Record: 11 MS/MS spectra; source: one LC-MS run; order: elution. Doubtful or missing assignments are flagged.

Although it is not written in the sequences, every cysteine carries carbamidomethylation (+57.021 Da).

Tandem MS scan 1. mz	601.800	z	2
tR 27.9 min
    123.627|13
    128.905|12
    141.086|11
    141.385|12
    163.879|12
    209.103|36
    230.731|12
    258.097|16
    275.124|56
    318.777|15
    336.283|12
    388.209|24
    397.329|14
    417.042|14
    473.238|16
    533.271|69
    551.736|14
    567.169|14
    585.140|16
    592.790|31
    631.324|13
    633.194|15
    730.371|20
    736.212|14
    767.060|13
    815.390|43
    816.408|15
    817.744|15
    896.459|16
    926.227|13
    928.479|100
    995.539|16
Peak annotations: y4 at 473.238, y7 at 815.390, y8 at 928.479, y9++ at 533.271, b2 at 275.124, b3 at 388.209, b6 at 730.371, p-H2O++ at 592.790
Leading candidate: HHIVENPNDK, likely, 75%

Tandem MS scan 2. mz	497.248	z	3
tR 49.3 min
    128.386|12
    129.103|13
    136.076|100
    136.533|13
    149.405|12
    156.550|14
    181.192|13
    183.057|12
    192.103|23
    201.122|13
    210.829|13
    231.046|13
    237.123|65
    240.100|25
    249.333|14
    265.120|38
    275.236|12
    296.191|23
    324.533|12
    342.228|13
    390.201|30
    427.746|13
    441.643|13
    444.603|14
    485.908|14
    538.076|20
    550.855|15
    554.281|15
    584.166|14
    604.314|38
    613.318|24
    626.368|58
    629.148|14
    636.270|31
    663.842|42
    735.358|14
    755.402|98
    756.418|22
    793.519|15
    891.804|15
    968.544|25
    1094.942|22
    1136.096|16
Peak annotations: y6 at 626.368, y8++ at 427.746, y11++ at 613.318, y12++ at 663.842, b2 at 265.120, b5 at 636.270, y1-H2O at 129.103, y2-NH3 at 201.122, y11-H2O++ at 604.314, a2 at 237.123, imm. Y at 136.076
Leading candidate: YTEQNVETAHVAK, likely, 80%

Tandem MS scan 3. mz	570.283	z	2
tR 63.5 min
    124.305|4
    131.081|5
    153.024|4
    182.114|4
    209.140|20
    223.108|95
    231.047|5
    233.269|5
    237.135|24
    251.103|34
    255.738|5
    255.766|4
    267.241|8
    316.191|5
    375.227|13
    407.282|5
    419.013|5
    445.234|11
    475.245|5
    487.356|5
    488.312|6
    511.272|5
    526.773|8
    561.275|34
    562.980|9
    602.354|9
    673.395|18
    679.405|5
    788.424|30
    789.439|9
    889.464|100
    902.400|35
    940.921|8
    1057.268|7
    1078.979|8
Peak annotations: y2 at 375.227, y3 at 488.312, y4 at 602.354, y5 at 673.395, y6 at 788.424, y7 at 889.464, y7++ at 445.234, y8++ at 526.773, b2 at 251.103, a2 at 223.108, p-H2O++ at 561.275
Leading candidate: SYTDANIK[Succinyl]K, toss-up, 45%; else SYTDANIKK[Succinyl], toss-up, 45%
The peaks do not settle the modification site.
Organism: Saccharomyces cerevisiae

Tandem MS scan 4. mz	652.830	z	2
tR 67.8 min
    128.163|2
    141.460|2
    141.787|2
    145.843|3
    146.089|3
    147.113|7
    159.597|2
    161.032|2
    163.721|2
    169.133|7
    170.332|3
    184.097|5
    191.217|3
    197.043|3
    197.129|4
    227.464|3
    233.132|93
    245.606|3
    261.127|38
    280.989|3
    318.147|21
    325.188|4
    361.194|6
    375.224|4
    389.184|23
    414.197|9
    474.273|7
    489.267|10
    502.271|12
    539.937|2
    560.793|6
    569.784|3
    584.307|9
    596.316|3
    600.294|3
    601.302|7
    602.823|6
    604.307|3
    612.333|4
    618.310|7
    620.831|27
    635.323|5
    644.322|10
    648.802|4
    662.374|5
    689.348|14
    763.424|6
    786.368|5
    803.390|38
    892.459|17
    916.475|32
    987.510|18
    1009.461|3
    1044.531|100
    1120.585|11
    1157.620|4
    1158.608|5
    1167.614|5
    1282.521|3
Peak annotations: y1 at 147.113, y2 at 375.224, y3 at 489.267, y4 at 618.310, y5 at 689.348, y6 at 803.390, y7 at 916.475, y8 at 987.510, y9 at 1044.531, y10 at 1157.620, b2 at 261.127, b3 at 318.147, b4 at 389.184, b5 at 502.271, y4-H2O at 600.294, y6-NH3 at 786.368, b2-CH4SO at 197.129, b4-CH4SO at 325.188, a2 at 233.132, a5 at 474.273, p-CH4SO++ at 620.831, p-NH3++ at 644.322
Leading candidate: M[Oxidation]IGAINAENK[Succinyl]K, very likely, 90%
Calculated mass: 1303.6442 Da | Bonds covered: 10 of 10 | Organism: Saccharomyces cerevisiae

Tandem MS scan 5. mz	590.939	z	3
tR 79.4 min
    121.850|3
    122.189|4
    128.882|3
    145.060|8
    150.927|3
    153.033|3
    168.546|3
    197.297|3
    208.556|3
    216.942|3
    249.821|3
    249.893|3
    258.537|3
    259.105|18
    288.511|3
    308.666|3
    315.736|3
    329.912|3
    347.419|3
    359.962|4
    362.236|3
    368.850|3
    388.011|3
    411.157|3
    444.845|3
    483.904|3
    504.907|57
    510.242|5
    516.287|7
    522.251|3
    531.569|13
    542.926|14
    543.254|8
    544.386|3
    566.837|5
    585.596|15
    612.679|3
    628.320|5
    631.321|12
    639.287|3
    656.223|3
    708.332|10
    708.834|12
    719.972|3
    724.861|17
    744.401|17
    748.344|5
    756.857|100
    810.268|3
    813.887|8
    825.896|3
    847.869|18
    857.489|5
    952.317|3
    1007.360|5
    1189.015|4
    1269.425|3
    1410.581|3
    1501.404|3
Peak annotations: y4 at 516.287, y5 at 631.321, y6 at 744.401, y7 at 857.489, y10++ at 628.320, y11++ at 708.332, y12++ at 756.857, y12+++ at 504.907, y13++ at 813.887, y13+++ at 542.926, b2 at 145.060, b3 at 259.105, y12-CH4SO++ at 724.861, y12-NH3++ at 748.344, y11++ M+1 at 708.834
Leading candidate: SGNPCNM[Oxidation]HLLDLNNR, near certain, 99%
Calculated mass: 1769.7937 Da | Bonds covered: 8 of 14 | Organism: Saccharomyces cerevisiae

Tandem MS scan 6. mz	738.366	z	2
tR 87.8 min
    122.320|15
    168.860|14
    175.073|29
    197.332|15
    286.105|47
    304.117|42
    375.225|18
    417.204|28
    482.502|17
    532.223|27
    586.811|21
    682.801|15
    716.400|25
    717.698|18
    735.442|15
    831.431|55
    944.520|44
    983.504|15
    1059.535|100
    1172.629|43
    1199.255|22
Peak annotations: y2 at 375.225, y5 at 716.400, y6 at 831.431, y7 at 944.520, y8 at 1059.535, y9 at 1172.629, y9++ at 586.811, b2 at 175.073, b3 at 304.117, b4 at 417.204, b5 at 532.223, b3-H2O at 286.105
Leading candidate: SSELDIDQNVK[Succinyl]K, likely, 70%; else SSELDIDQNVKK[Succinyl], long shot, 20%
The peaks do not settle the modification site.
Organism: Saccharomyces cerevisiae

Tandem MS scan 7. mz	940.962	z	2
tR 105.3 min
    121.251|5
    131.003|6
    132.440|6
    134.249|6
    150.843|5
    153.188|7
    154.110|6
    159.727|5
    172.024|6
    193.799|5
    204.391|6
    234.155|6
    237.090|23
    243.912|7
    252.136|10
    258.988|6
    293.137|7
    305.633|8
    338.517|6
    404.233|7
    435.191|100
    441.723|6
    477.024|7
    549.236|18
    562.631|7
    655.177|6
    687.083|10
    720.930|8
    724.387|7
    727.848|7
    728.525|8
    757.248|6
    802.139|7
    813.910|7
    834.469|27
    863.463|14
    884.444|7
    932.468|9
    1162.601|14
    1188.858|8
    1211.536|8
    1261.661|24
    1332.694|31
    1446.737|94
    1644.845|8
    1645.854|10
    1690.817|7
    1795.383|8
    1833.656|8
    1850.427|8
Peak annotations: y2 at 237.090, y4 at 435.191, y5 at 549.236, b7 at 863.463, b10 at 1162.601, b11 at 1261.661, b12 at 1332.694, b13 at 1446.737, b15 at 1644.845, b15-H2O++ at 813.910, b15 M+1 at 1645.854
Leading candidate: HVGLDIK[Succinyl]GQNVANPTAM[Oxidation], toss-up, 40%

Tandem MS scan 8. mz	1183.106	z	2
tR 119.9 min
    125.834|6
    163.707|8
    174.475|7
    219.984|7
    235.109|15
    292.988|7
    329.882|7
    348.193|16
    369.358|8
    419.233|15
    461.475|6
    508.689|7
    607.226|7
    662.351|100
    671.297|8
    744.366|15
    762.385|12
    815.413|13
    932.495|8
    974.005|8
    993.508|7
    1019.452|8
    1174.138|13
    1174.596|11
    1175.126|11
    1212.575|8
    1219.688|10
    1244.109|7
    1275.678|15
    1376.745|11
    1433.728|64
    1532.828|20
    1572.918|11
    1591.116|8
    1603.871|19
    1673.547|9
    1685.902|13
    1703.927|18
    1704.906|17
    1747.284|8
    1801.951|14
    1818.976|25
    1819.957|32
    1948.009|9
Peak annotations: y6 at 662.351, y11 at 1275.678, y12 at 1376.745, y13 at 1433.728, y14 at 1532.828, y15 at 1603.871, y16 at 1704.906, y19++ at 974.005, b2 at 235.109, b3 at 348.193, b4 at 419.233, b8 at 762.385, b10 at 932.495, b8-H2O at 744.366, b9-H2O at 815.413, p-NH3++ at 1174.596
Leading candidate: SFLAQGGTAVGTGLNTK[Succinyl]PGFDVK, toss-up, 40%

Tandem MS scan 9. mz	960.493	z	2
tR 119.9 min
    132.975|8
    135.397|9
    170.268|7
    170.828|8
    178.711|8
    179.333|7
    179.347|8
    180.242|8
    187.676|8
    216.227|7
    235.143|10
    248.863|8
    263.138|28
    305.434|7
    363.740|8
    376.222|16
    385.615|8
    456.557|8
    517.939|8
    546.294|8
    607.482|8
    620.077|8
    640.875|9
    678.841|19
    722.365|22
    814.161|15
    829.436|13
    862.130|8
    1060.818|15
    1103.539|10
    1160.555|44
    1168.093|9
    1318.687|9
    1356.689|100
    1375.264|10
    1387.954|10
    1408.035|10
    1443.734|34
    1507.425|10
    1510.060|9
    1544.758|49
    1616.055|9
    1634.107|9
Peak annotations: y8 at 1103.539, y9 at 1160.555, y11 at 1356.689, y11++ at 678.841, y12 at 1443.734, y12++ at 722.365, y13 at 1544.758, y14++ at 829.436, b2 at 263.138, b3 at 376.222, b5-H2O at 546.294, a2 at 235.143
Leading candidate: YVITSPVGPYYKTGFK[Succinyl], long shot, 35%

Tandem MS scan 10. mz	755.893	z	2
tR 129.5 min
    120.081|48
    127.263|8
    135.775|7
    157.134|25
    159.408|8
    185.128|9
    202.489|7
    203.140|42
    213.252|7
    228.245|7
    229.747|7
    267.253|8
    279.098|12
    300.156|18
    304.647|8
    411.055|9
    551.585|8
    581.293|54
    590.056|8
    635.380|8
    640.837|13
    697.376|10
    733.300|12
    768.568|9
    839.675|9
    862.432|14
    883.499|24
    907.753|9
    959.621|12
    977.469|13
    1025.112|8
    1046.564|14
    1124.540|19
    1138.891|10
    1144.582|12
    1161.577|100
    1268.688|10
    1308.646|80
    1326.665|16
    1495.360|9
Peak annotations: y2 at 203.140, y11 at 1326.665, b2 at 185.128, b3 at 300.156, b8 at 883.499, b9 at 1046.564, b10 at 1161.577, b10++ at 581.293, b11 at 1308.646, a2 at 157.134, int. YD at 279.098, imm. F at 120.081
Leading candidate: AIDLNKEVYDFLA, near certain, 99%
Calculated mass: 1509.7715 Da | Bonds covered: 6 of 12 | Organism: Saccharomyces cerevisiae

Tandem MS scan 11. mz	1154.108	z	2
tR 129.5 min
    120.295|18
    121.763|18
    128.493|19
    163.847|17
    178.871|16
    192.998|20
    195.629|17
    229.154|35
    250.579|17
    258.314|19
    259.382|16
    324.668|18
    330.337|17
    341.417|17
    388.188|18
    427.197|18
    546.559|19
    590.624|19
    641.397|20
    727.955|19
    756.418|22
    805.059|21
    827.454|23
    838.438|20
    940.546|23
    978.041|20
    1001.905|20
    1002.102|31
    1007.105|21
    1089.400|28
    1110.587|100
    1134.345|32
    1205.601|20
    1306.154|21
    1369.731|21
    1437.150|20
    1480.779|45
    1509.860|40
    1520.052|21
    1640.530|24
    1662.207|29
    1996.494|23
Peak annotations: y2 at 229.154, y9 at 1110.587, y12 at 1480.779, b6 at 641.397, b7 at 756.418, b8 at 827.454, b9 at 940.546
Leading candidate: TLLEAIDAIEQPSRPTDK[Succinyl]PL, toss-up, 40%

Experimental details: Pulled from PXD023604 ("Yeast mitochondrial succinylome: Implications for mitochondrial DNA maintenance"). Derived from Saccharomyces cerevisiae. Recorded for this sample: material: mitochondria (mitoplasts); genotype: wild type; extract: anti-succinyllysine enrichment. Proteins were proteolysed with trypsin. Data were collected with HCD fragmentation on LTQ Orbitrap Elite.